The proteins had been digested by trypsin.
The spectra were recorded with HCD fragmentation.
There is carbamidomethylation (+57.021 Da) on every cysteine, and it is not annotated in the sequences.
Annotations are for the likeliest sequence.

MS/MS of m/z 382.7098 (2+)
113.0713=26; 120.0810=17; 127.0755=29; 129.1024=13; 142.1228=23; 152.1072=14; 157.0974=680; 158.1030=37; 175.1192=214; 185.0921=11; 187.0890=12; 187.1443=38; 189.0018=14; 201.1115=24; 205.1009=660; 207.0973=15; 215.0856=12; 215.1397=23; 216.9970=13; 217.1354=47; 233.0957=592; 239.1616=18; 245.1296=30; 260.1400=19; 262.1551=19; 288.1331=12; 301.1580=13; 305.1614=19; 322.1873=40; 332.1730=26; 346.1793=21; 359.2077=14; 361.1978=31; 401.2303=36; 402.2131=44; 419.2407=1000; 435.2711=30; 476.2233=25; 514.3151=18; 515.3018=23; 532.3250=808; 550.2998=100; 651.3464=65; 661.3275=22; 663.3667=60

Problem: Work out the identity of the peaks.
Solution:
120.0810	Imm-F
175.1192	y1
205.1009	a2
215.0856	b2-H2O
217.1354	int PF-CO
233.0957	b2
245.1296	int PF
305.1614	y2-NH3
322.1873	y2
346.1793	b3
401.2303	y3-H2O
402.2131	y3-NH3
419.2407	y3
514.3151	y4-H2O
515.3018	y4-NH3
532.3250	y4
663.3667	y5

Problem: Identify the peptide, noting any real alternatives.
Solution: TMIPFR 0.99